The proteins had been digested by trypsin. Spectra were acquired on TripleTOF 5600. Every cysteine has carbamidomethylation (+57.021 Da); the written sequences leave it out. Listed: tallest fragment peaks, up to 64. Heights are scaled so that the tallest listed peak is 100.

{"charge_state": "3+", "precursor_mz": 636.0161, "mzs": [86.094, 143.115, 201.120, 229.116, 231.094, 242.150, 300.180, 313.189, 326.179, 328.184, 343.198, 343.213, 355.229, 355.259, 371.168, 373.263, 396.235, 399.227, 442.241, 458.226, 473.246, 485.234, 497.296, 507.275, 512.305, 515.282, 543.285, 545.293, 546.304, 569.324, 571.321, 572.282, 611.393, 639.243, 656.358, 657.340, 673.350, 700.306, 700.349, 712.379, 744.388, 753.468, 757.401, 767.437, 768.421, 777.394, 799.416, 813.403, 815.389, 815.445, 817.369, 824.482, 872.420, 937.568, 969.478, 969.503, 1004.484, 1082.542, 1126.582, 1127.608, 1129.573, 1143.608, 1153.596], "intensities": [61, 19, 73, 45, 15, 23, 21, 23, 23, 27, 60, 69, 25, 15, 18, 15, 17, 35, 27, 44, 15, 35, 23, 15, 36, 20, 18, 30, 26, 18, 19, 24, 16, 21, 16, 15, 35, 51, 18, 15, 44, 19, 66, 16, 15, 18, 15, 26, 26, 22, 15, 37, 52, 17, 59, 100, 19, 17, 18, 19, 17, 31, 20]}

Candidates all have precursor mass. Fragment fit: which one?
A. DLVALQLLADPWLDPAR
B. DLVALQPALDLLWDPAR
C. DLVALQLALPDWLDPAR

DLVALQLALPDWLDPAR, candidate C. b and y ions matched to peaks: 11 for A, 6 for B and 14 for C.

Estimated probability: 0.99
Identified fragments: 343.21 = y3, 458.23 = y4, 571.32 = y5, 757.40 = y6, 872.42 = y7, 969.48 = y8, 485.23 = y8(2+), 1082.54 = y9, 1153.60 = y10, 229.12 = b2, 328.18 = b3, 399.23 = b4, 512.31 = b5, 824.48 = b8, 937.57 = b9, 326.18 = y3-17, 201.12 = a2, 355.23 = int. LQL, 86.09 = immonium L/I